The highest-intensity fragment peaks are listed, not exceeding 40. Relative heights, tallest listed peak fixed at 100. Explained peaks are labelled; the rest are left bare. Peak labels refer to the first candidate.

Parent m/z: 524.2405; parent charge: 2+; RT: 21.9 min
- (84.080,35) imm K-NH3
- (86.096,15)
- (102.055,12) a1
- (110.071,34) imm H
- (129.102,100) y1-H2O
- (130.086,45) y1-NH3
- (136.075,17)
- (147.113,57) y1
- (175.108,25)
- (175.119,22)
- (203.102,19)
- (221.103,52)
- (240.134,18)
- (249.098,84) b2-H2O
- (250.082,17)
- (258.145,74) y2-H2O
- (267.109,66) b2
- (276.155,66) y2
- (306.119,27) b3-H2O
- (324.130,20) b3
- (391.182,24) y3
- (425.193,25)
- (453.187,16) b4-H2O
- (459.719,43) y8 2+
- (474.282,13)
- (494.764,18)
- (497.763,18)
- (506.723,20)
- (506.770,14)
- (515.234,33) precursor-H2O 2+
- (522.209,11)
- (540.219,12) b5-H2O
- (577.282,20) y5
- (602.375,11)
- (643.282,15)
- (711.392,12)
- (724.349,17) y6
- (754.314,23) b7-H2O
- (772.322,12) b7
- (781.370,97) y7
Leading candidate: EHGFSVDEK (firm)
Mods: none; Molecular formula: C45H66N12O17; Calculated mass: 1046.4669 Da; Precursor error: -0.4 ppm; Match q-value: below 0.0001; Source protein: Alanine--tRNA ligase (alaS, A0AAD1BIR5); Position in protein: 450-458; Precursor neutral mass: 1046.466 Da

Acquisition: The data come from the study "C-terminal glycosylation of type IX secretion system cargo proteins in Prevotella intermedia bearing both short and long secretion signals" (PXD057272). The sample was taken from Prevotella intermedia ATCC 25611 = DSM 20706. Experimental condition: strain: ATCC 25611; medium: brain-heart infusion and tryptic soy broth with hemin, vitamin K and cysteine; time: 24 h growth. The peptides come from proteins digested with trypsin. The mass spectrometer was Orbitrap Fusion Lumos.